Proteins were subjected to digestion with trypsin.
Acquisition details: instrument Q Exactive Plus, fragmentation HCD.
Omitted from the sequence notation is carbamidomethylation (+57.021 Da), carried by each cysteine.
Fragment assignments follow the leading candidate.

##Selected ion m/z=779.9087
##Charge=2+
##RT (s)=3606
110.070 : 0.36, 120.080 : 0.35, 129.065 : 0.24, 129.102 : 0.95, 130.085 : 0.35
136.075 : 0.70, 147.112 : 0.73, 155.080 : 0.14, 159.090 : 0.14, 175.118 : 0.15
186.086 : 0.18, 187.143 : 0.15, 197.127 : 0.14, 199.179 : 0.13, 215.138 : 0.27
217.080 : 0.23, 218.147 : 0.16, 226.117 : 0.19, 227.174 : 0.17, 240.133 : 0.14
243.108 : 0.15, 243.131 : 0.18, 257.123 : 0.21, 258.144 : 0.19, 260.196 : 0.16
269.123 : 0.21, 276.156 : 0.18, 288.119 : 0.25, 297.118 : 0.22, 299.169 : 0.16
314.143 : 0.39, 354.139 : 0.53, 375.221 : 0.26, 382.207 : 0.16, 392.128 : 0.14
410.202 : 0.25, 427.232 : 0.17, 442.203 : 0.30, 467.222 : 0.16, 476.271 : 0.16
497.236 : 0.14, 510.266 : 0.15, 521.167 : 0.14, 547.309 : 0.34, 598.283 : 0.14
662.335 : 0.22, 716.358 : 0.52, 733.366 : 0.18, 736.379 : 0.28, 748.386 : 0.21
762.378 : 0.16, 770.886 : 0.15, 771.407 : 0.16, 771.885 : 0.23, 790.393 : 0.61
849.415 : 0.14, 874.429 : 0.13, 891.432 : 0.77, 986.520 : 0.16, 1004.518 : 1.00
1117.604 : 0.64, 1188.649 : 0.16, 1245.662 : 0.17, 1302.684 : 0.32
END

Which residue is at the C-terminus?
Lysine, written K.

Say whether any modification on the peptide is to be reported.
No, none.

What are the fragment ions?
147.112 -> y1; 276.156 -> y2; 375.221 -> y3; 476.271 -> y4; 547.309 -> y5; 662.335 -> y6; 733.366 -> y7; 790.393 -> y8; 891.432 -> y9; 1004.518 -> y10; 1117.604 -> y11; 1188.649 -> y12; 1245.662 -> y13; 1302.684 -> y14; 129.065 -> b2; 257.123 -> b3; 314.143 -> b4; 442.203 -> b6; 129.102 -> y1-H2O; 130.085 -> y1-NH3; 258.144 -> y2-H2O; 716.358 -> y7-NH3; 874.429 -> y9-NH3; 986.520 -> y10-H2O; 297.118 -> b4-NH3; 354.139 -> b5-NH3; 770.886 -> parent-H2O²⁺; 771.407 -> parent-NH3²⁺; 186.086 -> int QG; 187.143 -> int LT-CO; 197.127 -> int LT-H2O; 199.179 -> int IL-CO; 215.138 -> int LT; 227.174 -> int IL; 243.108 -> int QGG; 288.119 -> int DAT; 299.169 -> int GGAI

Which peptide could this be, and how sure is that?
GAQGGAILTGADATVEK
Reliability: 99%
Could also be: none

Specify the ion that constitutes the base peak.
At m/z 1004.518: y10, corresponding to the last 10 residues (LTGADATVEK), charge 1+.